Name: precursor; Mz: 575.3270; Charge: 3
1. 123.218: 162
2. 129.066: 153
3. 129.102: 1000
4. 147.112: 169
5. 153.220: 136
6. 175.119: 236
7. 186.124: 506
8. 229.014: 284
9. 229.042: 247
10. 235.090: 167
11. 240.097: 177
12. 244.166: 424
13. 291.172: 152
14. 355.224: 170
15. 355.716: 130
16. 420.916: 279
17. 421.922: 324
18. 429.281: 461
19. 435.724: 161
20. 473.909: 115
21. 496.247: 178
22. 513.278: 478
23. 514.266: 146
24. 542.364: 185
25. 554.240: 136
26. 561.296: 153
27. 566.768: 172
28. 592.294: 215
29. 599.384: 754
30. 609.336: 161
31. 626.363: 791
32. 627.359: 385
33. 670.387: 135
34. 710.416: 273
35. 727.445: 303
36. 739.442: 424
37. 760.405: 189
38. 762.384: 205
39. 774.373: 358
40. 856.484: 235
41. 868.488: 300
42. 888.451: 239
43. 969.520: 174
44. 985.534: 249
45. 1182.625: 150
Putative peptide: KQQQILEEQGLGKPK
Assignment confidence: 0.99
Calculated mass: 1722.9628 Da
Share of listed intensity explained: 59%
Source protein: Calmodulin-regulated spectrin-associated protein 1 (CAMSAP1, Q5T5Y3)
Protein positions: 1348-1362
Measured neutral mass: 1722.959 Da
Assigned peaks:
129.102  y1-H2O+
626.363  b5+
599.384  y6+
186.124  internal GK
513.278  b4+
429.281  y4+
739.442  b6+
244.166  y2+
727.445  y7+
868.488  b7+
710.416  y7-NH3+
985.534  y9+
856.484  y8+
542.364  y5+
496.247  b4-NH3+
147.112  y1+
609.336  b5-NH3+
1182.625  b10+
670.387  y12++
355.716  y7-NH3++

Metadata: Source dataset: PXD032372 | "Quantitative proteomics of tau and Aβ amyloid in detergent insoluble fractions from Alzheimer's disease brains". The material is from Homo sapiens. Experimental condition: material: frontal cortex; clinical group: Alzheimer's disease. The protein sample was treated with trypsin for digestion. These are HCD spectra acquired on Orbitrap Eclipse.